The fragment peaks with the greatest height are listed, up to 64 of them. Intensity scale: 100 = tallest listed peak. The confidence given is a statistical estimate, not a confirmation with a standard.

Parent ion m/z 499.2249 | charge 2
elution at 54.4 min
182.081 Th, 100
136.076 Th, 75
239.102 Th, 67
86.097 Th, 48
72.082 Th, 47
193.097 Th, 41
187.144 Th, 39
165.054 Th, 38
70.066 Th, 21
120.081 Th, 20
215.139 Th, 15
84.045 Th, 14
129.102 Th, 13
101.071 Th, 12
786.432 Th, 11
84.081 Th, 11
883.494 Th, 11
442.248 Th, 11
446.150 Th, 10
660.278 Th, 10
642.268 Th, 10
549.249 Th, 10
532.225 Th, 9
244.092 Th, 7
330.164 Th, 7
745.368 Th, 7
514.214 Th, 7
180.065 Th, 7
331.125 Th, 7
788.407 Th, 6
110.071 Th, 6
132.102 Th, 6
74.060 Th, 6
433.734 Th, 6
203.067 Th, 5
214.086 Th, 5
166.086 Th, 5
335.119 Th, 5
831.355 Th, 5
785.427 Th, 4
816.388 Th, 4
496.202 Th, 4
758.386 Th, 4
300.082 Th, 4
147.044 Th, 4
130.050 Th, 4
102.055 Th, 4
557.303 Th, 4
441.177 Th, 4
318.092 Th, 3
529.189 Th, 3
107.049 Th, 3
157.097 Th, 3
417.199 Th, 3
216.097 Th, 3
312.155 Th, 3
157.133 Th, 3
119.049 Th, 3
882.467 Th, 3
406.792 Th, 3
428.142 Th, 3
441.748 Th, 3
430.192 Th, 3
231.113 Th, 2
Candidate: TLDSDQVGY - 0.90
Molecular formula: C42H64N10O18
Calculated monoisotopic mass: 996.4400 Da
Precursor error: -4.8 ppm
Matched intensity: 64%
Cleavages seen: 7 of 8
Protein match: Zinc finger FYVE domain-containing protein 9 (ZFYVE9, O95405)
Position in protein: 1367-1375
Organism: Homo sapiens
Residues whose order the peaks leave open: T1-L2
Identified fragments:
* 182.081 = y1
* 239.102 = y2
* 215.139 = b2
* 330.164 = b3
* 417.199 = b4
* 532.225 = b5
* 660.278 = b6
* 312.155 = b3-H2O
* 514.214 = b5-H2O
* 642.268 = b6-H2O
* 74.060 = a1
* 187.144 = a2
* 129.102 = int. VG-CO
* 157.097 = int. VG
* 203.067 = int. DS
* 216.097 = int. DQ-CO
* 244.092 = int. DQ
* 300.082 = int. DSD-H2O
* 318.092 = int. DSD
* 331.125 = int. SDQ
* 430.192 = int. SDQV
* 446.150 = int. DSDQ
* 72.082 = imm(V)
* 84.045 = imm(Q-NH3)
* 86.097 = imm(L/I)
* 101.071 = imm(Q)
* 136.076 = imm(Y)

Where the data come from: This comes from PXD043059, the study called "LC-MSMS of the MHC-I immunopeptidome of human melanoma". Sampled organism(s): Homo sapiens. Conditions of this sample: extract: MHC class I immunoprecipitated peptides. These are peptides measured without any protease digest. The mass spectrometer used for acquisition was orbitrap.